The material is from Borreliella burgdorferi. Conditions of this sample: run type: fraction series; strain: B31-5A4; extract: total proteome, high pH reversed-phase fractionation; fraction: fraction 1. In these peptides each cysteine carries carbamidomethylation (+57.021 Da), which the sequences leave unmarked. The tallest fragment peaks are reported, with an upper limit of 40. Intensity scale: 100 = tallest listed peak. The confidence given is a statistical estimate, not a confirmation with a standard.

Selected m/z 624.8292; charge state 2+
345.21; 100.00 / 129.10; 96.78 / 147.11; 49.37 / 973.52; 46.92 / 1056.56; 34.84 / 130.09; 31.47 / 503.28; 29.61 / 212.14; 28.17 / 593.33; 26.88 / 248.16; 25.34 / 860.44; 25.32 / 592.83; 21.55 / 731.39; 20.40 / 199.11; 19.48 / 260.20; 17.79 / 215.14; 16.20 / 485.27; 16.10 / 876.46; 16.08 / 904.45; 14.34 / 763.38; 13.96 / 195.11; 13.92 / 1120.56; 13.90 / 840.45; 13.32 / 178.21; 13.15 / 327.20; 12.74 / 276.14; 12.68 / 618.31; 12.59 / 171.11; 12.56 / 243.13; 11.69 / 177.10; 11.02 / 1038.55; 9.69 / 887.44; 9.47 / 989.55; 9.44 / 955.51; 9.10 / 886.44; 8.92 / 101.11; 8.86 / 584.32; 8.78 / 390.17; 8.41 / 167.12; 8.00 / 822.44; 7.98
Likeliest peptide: KM[Oxidation]LELDGTPTK - 0.99
Modified residues: oxidation on M2 | Calculated mass: 1247.6431 Da | Mass error: +0.6 ppm | Share of listed intensity explained: 88% | Bond coverage: 9 of 10 | Observed mass: 1247.644 Da | Stretches of unproven order: G7-T8
Fragment matches:
147.11 y1
248.16 y2
345.21 y3
503.28 y5
618.31 y6
731.39 y7
860.44 y8
973.52 y9
1120.56 y10
276.14 b2
904.45 b8
129.10 y1-H2O
130.09 y1-NH3
327.20 y3-H2O
485.27 y5-H2O
955.51 y9-H2O
1056.56 y10-CH4SO
212.14 b2-CH4SO
840.45 b8-CH4SO
886.44 b8-H2O
1038.55 b10-CH4SO
101.11 a1
876.46 a8
592.83 precursor-CH4SO++
171.11 int(TP-CO)
199.11 int(TP)
215.14 int(LE-CO)
243.13 int(LE)
390.17 int(M[Oxidation]LE)
593.33 precursor-CH4SO++ 13C
887.44 b8-H2O 13C